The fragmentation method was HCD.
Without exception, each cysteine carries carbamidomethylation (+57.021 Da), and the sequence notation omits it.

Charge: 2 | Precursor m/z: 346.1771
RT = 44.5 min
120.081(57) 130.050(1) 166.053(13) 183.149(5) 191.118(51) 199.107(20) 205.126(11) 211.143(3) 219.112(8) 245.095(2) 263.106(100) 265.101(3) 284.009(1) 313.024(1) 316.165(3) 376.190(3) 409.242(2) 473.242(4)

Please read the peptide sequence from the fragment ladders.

The precursor ion (m/z 346.1771, charge 2+) has a neutral mass of 690.340 Da.

The y ions, taken from the C-terminus, build up from water plus a proton (19.018):
y1 166.053: +147.035 = M(+15.99)
y2 263.106: +97.053 = P
y3 376.190: +113.084 = L/I
y4 473.242: +97.052 = P
From the last y ion up to MH+: 218.10 = tentatively A + F, order unknown

Start at 1.007 (a proton) and follow the b series from the N-terminus:
b2 219.112: +218.105 = tentatively A + F, order unknown
b3 316.165: +97.053 = P
Subtract the last b ion from the whole peptide (MH+, less water): 357.17 = a stretch that the mass alone does not identify

That gives <gap 218.105>PLPM(ox); these steps do not settle the rest. L stands for leucine or isoleucine, which have the same mass.

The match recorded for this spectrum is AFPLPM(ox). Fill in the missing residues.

- AF: calculated 218.106, observed 218.105
Its calculated mass is 690.341 Da, and the precursor gives 690.340.

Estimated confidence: confident
Peaks accounted for:
120.08 imm(F)
166.05 y_1
183.15 internal-PL-CO
191.12 a_2
199.11 y_2-CH4SO
211.14 internal-PL
219.11 b_2
245.10 y_2-H2O
263.11 y_2
316.17 b_3
376.19 y_3
409.24 y_4-CH4SO
473.24 y_4